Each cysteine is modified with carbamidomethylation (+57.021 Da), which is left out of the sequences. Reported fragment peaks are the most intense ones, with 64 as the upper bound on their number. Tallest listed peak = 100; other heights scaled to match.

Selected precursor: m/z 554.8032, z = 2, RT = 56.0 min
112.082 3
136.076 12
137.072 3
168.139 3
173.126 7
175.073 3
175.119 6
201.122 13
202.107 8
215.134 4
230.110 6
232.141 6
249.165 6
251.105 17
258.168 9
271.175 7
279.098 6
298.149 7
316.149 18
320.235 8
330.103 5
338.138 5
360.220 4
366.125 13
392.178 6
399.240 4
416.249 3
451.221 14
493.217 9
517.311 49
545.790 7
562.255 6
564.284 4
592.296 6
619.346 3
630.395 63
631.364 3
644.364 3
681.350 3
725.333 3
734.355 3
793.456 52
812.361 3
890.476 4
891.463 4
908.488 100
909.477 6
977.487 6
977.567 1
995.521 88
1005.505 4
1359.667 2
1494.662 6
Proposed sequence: ISDYITQLR
Est. probability: 0.99
Modifications: none | Share of listed intensity explained: 70% | Residues whose order the peaks leave open: T6-L8
Identified fragments: y7 (908.488), y8 (995.521), y5 (630.395), y6 (793.456), y4 (517.311), b3 (316.149), b2 (201.122), imm Y (136.076), a2 (173.126), y2-NH3 (271.175), prec-H2O(2+) (545.790), int. DY (279.098), b5 (592.296), y1 (175.119), y8-H2O (977.487), y3-NH3 (399.240), y7-H2O (890.476), y7-NH3 (891.463)

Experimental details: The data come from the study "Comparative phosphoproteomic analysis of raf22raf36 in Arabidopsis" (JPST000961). Sample organism: Arabidopsis thaliana. The proteins had been digested by trypsin. Acquisition was done on TripleTOF 5600.